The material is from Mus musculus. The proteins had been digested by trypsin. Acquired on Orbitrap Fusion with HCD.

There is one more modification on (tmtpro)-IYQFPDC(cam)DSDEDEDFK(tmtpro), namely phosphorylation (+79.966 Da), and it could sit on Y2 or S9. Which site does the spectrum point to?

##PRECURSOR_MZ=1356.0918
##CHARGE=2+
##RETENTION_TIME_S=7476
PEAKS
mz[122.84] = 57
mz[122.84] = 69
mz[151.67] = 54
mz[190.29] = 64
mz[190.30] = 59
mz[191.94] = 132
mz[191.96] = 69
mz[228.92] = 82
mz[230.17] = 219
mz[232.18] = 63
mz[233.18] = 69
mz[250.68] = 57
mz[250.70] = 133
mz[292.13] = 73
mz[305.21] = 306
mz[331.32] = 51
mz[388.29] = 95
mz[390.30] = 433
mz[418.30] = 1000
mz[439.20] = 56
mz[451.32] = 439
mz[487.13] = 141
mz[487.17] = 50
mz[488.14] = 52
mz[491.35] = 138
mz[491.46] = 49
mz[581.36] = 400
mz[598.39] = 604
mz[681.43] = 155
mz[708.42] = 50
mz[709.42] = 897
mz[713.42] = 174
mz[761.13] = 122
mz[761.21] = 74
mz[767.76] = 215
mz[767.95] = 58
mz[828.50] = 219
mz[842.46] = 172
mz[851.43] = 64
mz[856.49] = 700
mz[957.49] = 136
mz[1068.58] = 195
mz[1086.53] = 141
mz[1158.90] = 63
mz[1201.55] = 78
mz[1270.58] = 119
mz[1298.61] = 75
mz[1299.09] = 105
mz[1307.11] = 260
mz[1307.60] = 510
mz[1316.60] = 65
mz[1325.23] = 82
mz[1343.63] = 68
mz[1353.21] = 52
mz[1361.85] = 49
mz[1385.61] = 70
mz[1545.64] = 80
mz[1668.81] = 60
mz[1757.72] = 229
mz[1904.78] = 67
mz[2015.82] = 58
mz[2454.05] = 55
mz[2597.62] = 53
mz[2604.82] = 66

Modification site S9, peptide (tmtpro)-IYQFPDC(cam)DS(ph)DEDEDFK(tmtpro). S9 fits b3 at 709.42, b4 at 856.49 and b6 at 1068.58; the alternative, Y2, fails to.

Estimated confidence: 0.99
Peak assignments:
ion	m/z
y1 +K(tmtpro)	451.32
y2 +F	598.39
y3 +D	713.42
y4 +E	842.46
y5 +D	957.49
y6 +E	1086.53
y7 +D	1201.55
b1 +(tmtpro)-I	418.30
b2 +Y	581.36
b3 +Q	709.42
b4 +F	856.49
b6 +PD	1068.58
b8 +C(cam)D	1343.63
y8-H3PO4	1270.58
y9-H3PO4	1385.61
y10-H3PO4	1545.64
y12-H3PO4	1757.72
y13-H3PO4	1904.78
b14-H3PO4	2015.82
a1	390.30
a3	681.43
a4	828.50
p-H3PO4 2+	1307.11
internal YQ	292.13
internal YQF	439.20
internal PDC(cam)D	488.14
tag ion	305.21
p-H3PO4 2+ isotope	1307.60